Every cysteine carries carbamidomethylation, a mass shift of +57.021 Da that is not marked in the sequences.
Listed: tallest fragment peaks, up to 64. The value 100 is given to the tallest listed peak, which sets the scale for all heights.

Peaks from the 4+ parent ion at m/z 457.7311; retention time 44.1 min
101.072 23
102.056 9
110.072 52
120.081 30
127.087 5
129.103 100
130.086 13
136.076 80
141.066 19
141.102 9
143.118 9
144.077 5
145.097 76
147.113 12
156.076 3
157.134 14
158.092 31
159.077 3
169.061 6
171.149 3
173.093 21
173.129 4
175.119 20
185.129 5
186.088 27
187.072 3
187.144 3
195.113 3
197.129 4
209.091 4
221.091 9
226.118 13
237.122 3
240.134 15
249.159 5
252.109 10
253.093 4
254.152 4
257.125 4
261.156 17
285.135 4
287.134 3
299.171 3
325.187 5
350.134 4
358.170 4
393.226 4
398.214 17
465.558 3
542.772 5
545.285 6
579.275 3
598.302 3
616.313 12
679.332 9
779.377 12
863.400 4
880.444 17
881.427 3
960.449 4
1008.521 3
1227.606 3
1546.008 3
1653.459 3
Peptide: TANAIYGEKTYAFHNK
ID confidence: firm
Modified residues: none; Theoretical neutral mass: 1826.8951 Da; Precursor error: +0.1 ppm; Share of listed intensity explained: 76%; Bond coverage: 12 of 15; Protein match: Serpin B10 (SERPINB10, P48595); Organism: Homo sapiens; Residues whose order the peaks leave open: T1-A2, Y6-E8
Peak annotations: 147.113 (y1), 261.156 (y2), 398.214 (y3), 545.285 (y4), 616.313 (y5), 779.377 (y6), 880.444 (y7), 1008.521 (y8), 679.332 (y11^2), 173.093 (b2), 287.134 (b3), 358.170 (b4), 129.103 (y1-H2O), 130.086 (y1-NH3), 863.400 (y7-NH3), 145.097 (a2), 157.134 (internal AI-CO), 158.092 (internal AN-CO), 159.077 (internal GE-CO), 169.061 (internal GE-H2O), 185.129 (internal AI), 186.088 (internal AN), 187.072 (internal GE), 221.091 (internal YG), 252.109 (internal HN), 257.125 (internal ANA), 285.135 (internal FH), 299.171 (internal NAI), 350.134 (internal YGE), 102.056 (Imm-E), 110.072 (Imm-H), 120.081 (Imm-F), 136.076 (Imm-Y)

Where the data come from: This sample is of Homo sapiens origin. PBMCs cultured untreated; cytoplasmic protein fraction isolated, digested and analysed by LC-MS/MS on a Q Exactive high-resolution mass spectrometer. Conditions of this sample: material: peripheral blood mononuclear cells; treatment: untreated control; extract: cytoplasmic proteins; method: LC-MS/MS, Q Exactive. The proteins had been digested by trypsin. For these spectra the fragmentation method was HCD.